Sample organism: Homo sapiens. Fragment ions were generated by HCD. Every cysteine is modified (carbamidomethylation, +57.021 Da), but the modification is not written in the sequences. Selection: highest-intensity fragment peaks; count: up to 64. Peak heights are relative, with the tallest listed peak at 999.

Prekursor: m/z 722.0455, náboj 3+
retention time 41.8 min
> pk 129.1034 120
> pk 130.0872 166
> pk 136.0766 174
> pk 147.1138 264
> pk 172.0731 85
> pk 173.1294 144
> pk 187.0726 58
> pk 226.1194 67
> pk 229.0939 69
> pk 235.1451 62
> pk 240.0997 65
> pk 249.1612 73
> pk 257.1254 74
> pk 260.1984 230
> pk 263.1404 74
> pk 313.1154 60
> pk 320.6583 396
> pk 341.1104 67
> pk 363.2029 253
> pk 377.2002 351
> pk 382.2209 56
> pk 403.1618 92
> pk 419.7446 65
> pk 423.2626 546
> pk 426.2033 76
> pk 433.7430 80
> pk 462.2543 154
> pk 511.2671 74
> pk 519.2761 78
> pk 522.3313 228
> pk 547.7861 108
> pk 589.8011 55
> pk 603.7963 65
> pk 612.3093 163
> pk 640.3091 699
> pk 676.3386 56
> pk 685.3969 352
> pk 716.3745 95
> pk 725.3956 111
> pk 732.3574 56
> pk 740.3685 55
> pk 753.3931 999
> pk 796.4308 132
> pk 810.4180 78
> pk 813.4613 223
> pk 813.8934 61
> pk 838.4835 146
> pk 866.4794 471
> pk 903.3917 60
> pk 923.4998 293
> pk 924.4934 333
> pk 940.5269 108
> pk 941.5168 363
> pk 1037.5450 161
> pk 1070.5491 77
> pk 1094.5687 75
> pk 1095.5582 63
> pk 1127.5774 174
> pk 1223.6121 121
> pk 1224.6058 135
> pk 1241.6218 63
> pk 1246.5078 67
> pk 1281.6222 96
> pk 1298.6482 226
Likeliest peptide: PQREEIIGNGEQQYVYLK - secure, 99%
Monoisotopic mass: 2163.0960 Da; Error: +8.6 ppm; Backbone bonds with an ion: 16 of 17; Observed mass: 2163.115 Da; Order not fixed by the main ion series: P1-Q2
Fragment assignments:
> pk 129.1034 120 (y1-H2O)
> pk 130.0872 166 (y1-NH3)
> pk 136.0766 174 (immonium Y)
> pk 147.1138 264 (y1)
> pk 172.0731 85 (internal GN)
> pk 173.1294 144 (?)
> pk 187.0726 58 (internal GE)
> pk 226.1194 67 (b2)
> pk 229.0939 69 (internal GNG)
> pk 235.1451 62 (internal YV-CO)
> pk 240.0997 65 (?)
> pk 249.1612 73 (?)
> pk 257.1254 74 (internal QQ)
> pk 260.1984 230 (y2)
> pk 263.1404 74 (internal YV)
> pk 313.1154 60 (?)
> pk 320.6583 396 (b5^2+)
> pk 341.1104 67 (?)
> pk 363.2029 253 (?)
> pk 377.2002 351 (b6^2+)
> pk 382.2209 56 (b3)
> pk 403.1618 92 (?)
> pk 419.7446 65 (?)
> pk 423.2626 546 (y3)
> pk 426.2033 76 (internal YVY)
> pk 433.7430 80 (b7^2+)
> pk 462.2543 154 (b8^2+)
> pk 511.2671 74 (b4)
> pk 519.2761 78 (b9^2+)
> pk 522.3313 228 (y4)
> pk 547.7861 108 (b10^2+)
> pk 589.8011 55 (?)
> pk 603.7963 65 (b11-NH3^2+)
> pk 612.3093 163 (b11^2+)
> pk 640.3091 699 (b5)
> pk 676.3386 56 (b12^2+)
> pk 685.3969 352 (y5)
> pk 716.3745 95 (prec-NH3^3+)
> pk 725.3956 111 (a6)
> pk 732.3574 56 (?)
> pk 740.3685 55 (b13^2+)
> pk 753.3931 999 (b6)
> pk 796.4308 132 (y6-NH3)
> pk 810.4180 78 (?)
> pk 813.4613 223 (y6)
> pk 813.8934 61 (?)
> pk 838.4835 146 (a7)
> pk 866.4794 471 (b7)
> pk 903.3917 60 (?)
> pk 923.4998 293 (b8)
> pk 924.4934 333 (y7-NH3)
> pk 940.5269 108 (?)
> pk 941.5168 363 (y7)
> pk 1037.5450 161 (b9)
> pk 1070.5491 77 (y8)
> pk 1094.5687 75 (b10)
> pk 1095.5582 63 (?)
> pk 1127.5774 174 (y9)
> pk 1223.6121 121 (b11)
> pk 1224.6058 135 (y10-NH3)
> pk 1241.6218 63 (y10)
> pk 1246.5078 67 (?)
> pk 1281.6222 96 (y11-NH3)
> pk 1298.6482 226 (y11)